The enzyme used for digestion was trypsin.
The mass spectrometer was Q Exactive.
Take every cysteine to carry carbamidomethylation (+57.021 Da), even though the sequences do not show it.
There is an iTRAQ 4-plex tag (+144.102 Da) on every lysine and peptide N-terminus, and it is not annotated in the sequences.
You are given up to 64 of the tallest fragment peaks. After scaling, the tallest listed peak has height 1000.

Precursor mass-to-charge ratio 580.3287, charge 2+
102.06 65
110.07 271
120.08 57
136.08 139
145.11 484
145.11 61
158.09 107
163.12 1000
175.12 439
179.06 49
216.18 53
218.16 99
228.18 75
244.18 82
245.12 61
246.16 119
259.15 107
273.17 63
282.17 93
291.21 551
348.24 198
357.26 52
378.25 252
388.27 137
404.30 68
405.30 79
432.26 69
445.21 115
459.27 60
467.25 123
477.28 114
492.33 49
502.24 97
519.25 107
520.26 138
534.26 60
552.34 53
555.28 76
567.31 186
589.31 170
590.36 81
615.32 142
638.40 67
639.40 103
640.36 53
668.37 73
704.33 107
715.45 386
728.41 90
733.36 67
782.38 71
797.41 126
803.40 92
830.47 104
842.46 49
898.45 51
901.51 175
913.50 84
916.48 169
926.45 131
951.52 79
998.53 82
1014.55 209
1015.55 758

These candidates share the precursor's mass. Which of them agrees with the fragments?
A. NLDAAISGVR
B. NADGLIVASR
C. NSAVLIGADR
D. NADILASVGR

The peptide is NADGLIVASR (B). b and y ions matched in the spectrum: 3 for A, 10 for B, 3 for C and 6 for D.

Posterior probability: 0.99
Assigned peaks: 175.12 y1, 432.26 y4, 715.45 y7, 830.47 y8, 901.51 y9, 259.15 b1, 445.21 b3, 502.24 b4, 615.32 b5, 728.41 b6, 158.09 y1-NH3, 245.12 y2-NH3, 145.11 whole tag